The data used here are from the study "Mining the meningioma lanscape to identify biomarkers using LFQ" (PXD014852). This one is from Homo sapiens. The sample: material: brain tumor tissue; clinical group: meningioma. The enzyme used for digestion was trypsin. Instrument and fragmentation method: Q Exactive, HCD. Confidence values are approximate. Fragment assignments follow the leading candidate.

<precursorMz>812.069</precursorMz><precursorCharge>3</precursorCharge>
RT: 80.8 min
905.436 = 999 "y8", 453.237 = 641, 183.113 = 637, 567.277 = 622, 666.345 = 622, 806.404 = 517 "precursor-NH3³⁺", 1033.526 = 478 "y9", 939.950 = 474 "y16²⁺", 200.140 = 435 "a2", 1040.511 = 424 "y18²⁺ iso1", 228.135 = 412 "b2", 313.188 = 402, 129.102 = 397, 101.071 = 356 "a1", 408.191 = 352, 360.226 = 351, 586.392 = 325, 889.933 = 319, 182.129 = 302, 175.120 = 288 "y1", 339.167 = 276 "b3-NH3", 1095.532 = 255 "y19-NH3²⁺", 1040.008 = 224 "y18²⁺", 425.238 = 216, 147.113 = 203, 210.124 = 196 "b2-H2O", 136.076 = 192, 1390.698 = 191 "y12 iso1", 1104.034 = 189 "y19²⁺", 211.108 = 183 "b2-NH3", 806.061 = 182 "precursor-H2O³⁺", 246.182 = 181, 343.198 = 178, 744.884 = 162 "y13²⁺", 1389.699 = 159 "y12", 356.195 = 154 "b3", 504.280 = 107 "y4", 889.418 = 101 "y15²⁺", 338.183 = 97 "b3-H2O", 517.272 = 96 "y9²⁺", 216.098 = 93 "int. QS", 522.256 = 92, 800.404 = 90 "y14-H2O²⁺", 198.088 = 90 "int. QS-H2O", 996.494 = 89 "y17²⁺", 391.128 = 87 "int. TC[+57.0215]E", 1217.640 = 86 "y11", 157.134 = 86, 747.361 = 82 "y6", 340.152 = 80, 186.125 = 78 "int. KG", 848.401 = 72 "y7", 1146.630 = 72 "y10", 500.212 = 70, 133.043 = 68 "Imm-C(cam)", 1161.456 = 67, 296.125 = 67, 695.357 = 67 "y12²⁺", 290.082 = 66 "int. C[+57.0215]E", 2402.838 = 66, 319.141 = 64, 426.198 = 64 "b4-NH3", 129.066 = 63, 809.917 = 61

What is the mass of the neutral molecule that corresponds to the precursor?
Applying (m/z − 1.00728) × 3 yields 2433.185 Da.

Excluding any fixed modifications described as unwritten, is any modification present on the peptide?
Yes. Modification list: carbamidomethylation on C7 and carbamidomethylation on D10.

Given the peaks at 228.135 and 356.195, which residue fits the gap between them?
The gap is 128.060, which matches glutamine (Q), residue mass 128.059.

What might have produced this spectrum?
QVQSLTC[+57.0215]EVD[+57.0215]ALKGTNESLER
Posterior probability: 90%
Runners-up: n/a

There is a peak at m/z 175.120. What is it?
The peak at m/z 175.120 is the ion y1, which here means the last residue (R), charge 1+.